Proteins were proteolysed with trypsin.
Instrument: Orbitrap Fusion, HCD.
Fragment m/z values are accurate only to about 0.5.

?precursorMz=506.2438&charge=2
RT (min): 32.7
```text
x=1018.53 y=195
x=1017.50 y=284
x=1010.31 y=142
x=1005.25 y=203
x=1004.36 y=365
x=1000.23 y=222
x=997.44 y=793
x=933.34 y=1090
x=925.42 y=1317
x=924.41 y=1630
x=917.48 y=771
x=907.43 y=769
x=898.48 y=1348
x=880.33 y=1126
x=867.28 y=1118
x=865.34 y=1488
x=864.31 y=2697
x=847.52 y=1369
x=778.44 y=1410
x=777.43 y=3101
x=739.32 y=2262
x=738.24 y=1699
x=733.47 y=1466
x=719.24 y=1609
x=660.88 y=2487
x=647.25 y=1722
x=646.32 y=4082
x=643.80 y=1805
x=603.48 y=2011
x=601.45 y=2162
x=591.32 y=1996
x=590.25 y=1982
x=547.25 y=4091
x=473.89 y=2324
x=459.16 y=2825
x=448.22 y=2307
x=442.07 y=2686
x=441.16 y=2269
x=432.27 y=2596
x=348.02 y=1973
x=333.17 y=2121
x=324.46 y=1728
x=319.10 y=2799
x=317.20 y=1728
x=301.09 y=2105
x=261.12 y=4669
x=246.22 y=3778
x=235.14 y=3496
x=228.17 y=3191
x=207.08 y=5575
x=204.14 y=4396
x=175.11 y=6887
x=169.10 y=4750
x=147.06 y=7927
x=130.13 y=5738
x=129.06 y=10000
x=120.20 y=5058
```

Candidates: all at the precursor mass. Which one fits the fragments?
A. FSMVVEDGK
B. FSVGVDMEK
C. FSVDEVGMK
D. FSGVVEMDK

FSMVVEDGK, candidate A.

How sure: 99%
Identified fragments:
ion	m/z
y1	147.06
y2	204.14
y3	319.10
y4	448.22
y5	547.25
y6	646.32
y7	777.43
y8	864.31
b2	235.14
y1-H2O	129.06
y3-H2O	301.09
a2	207.08
y6 iso1	647.25
y7 iso1	778.44